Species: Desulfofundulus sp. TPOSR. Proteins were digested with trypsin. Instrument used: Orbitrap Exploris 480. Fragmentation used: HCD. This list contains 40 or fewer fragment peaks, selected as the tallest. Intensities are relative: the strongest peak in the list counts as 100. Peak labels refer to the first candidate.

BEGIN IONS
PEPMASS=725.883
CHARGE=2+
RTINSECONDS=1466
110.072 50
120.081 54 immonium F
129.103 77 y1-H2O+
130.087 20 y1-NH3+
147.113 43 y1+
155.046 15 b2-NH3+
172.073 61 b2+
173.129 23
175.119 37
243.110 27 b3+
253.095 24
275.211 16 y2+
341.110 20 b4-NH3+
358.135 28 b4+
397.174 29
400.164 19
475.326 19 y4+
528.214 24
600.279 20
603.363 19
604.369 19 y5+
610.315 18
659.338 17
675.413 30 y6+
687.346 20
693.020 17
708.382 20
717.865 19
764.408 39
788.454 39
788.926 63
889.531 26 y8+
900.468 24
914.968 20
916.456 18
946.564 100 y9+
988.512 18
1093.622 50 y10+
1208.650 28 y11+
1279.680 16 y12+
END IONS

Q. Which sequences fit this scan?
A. GNADFGTLAETVKK
Confidence: very strong, 99%

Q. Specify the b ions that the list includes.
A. b2, b3 and b4.

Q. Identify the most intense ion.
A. The m/z 946.564 peak is y9+, meaning the last 9 residues (GTLAETVKK), charge 1+.

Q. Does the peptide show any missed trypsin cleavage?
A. Yes, 1; the enzyme did not cut after K13.